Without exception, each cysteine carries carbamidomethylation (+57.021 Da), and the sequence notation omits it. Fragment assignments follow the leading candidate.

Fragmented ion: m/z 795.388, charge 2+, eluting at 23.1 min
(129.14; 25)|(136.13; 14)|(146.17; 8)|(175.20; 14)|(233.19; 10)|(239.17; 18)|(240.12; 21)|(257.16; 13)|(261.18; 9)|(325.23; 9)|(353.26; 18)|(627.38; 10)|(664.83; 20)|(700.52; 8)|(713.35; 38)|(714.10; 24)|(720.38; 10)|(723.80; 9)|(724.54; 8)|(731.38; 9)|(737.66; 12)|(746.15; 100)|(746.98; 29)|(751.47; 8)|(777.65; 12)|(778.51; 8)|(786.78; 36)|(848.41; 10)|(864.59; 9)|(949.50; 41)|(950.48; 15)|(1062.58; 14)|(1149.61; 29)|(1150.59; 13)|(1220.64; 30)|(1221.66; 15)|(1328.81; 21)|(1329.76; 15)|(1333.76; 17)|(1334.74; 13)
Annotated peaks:
175.20 → y1
239.17 → b2-H2O
240.12 → b2-NH3
257.16 → b2
353.26 → b3-NH3
720.38 → y5
724.54 → b7-H2O
731.38 → y12^2
786.78 → precursor-H2O^2
848.41 → y6
949.50 → y7
950.48 → y7 13C
1062.58 → y8
1149.61 → y9
1150.59 → y9 13C
1220.64 → y10
1221.66 → y10 13C
1333.76 → y11
1334.74 → y11 13C
Shortlist:
* QQIASITQCQQER (secure, 99%)
Formula: C63H108N22O24S; Monoisotopic mass: 1588.7628 Da; Backbone bonds with an ion: 9 of 12; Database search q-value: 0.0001; Source protein: Uncharacterized protein (A0A913YK56); Position in protein: 3655-3667; Species: Exaiptasia diaphana; Neutral mass: 1588.761 Da

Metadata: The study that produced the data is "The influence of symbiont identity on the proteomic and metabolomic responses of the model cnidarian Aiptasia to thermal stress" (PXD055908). The sample derives from Exaiptasia diaphana. The sample: material: host tissue fraction (symbionts removed). The enzyme used for digestion was trypsin. Instrument: Orbitrap Fusion Lumos; fragmentation: HCD. Low-resolution MS/MS; allow 0.5 m/z on fragment masses.